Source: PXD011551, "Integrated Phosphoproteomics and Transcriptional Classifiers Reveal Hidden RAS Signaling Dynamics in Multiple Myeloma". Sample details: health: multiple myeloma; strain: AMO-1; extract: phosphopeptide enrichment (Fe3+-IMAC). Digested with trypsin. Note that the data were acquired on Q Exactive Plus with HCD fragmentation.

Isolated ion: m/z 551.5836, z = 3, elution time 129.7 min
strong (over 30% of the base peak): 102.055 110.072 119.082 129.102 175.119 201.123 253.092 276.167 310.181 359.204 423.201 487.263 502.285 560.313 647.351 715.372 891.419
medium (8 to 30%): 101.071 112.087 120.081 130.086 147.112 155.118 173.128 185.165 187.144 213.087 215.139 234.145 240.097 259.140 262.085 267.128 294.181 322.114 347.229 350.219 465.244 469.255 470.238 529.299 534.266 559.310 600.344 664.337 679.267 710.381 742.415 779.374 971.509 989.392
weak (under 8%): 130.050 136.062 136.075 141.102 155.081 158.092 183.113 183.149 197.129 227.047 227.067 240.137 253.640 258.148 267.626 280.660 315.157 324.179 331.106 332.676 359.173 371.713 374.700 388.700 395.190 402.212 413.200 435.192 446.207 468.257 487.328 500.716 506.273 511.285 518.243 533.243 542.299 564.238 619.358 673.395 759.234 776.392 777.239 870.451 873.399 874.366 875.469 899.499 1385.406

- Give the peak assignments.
  y1 +R	175.119
y2 +T	276.167
y3 +M[+15.9949]	423.201
y5 +LQ	664.337
y5++	332.676
y6 +D	779.374
b3 +LVH	350.219
b4 +D	465.244
b7 +S[+79.9663]LE	874.366
b8 +D	989.392
y1-NH3	158.092
y2-NH3	259.140
y3-CH4SO	359.204
y4-CH4SO	487.263
y4-H2O	533.243
y4-H2O++	267.128
y5-CH4SO	600.344
y6-CH4SO	715.372
b5-H3PO4	534.266
b6-H3PO4	647.351
b6-H3PO4++	324.179
b7-H3PO4	776.392
b7-H3PO4++	388.700
b8-H3PO4	891.419
b8-H3PO4++	446.207
a2	185.165
immonium Q	101.071
immonium E	102.055
immonium H	110.072
immonium R-NH3	112.087

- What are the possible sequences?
  LVHDS[+79.9663]LEDLQM[+15.9949]TR (0.99)

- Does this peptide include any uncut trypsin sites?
  Zero.